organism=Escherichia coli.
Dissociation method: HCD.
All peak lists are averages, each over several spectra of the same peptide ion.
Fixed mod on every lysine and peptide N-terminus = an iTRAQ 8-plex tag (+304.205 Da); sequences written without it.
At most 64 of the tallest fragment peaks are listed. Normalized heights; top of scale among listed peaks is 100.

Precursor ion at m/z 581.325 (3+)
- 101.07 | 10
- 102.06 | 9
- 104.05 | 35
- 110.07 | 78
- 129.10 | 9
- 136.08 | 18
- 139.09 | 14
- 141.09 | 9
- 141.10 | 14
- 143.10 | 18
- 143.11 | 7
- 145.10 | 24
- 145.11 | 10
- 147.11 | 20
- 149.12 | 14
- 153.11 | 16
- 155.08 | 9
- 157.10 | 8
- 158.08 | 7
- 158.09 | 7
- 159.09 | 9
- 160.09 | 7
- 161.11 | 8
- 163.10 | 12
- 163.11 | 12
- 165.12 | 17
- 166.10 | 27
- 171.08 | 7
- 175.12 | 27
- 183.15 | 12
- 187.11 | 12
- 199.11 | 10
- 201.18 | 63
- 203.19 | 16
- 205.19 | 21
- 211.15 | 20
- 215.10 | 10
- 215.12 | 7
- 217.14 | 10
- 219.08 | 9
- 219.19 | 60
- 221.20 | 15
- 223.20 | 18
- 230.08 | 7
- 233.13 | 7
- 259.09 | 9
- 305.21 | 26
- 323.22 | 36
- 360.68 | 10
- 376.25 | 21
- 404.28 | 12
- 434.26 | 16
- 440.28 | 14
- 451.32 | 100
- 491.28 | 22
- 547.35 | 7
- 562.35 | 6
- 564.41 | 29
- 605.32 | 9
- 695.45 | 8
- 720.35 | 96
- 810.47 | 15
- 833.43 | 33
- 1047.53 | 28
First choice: ADNDLVDMIK
Confidence: 99%
Chemical formula: C61[13C]14H128N18[15N]2O24S; Intensity explained: 34%; Source protein: Mannonate dehydratase (uxuA, P24215); Protein's organism: Escherichia coli
Peak identities: 451.32 y1 | 564.41 y2 | 695.45 y3 | 810.47 y4 | 376.25 b1 | 491.28 b2 | 605.32 b3 | 720.35 b4 | 833.43 b5 | 1047.53 b7 | 104.05 M immonium | 305.21 intact tag